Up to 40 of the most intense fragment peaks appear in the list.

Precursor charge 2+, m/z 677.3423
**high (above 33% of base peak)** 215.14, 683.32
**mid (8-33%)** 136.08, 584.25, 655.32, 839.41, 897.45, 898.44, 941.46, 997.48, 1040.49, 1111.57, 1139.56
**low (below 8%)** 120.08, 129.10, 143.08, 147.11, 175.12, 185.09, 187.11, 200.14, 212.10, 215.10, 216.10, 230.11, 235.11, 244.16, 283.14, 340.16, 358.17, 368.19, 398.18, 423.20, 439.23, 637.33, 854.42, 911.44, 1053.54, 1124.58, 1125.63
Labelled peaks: {"136.08": "Imm-Y", "143.08": "b2", "212.10": "b3-H2O", "215.14": "y2", "216.10": "int. SAG", "230.11": "b3", "283.14": "b4-H2O", "340.16": "b5-H2O", "358.17": "b5", "398.18": "int. PYH", "423.20": "int. HGEV", "439.23": "b6-H2O", "584.25": "int. PYHGE", "637.33": "y6", "683.32": "int. PYHGEV", "854.42": "b9", "897.45": "y8", "911.44": "b10", "1040.49": "b11", "1053.54": "y10", "1124.58": "y11", "1139.56": "b12"}
ID: AASAGVPYHGEVPV
Confidence: 99%
Monoisotopic mass: 1352.6725 Da
Error: -1.8 ppm
Intensity explained: 73%
Protein match: Spectrin beta chain, non-erythrocytic 2 (SPTBN2, O15020)
Termini: one end was not made by the enzyme

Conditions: Organism: Homo sapiens. Sample conditions: material: retinal pigment epithelium, organelle-enriched fraction; clinical group: early AMD (Minnesota Grading System stage 2). Peptides were generated by digestion with trypsin. The instrument used was Orbitrap Fusion Lumos.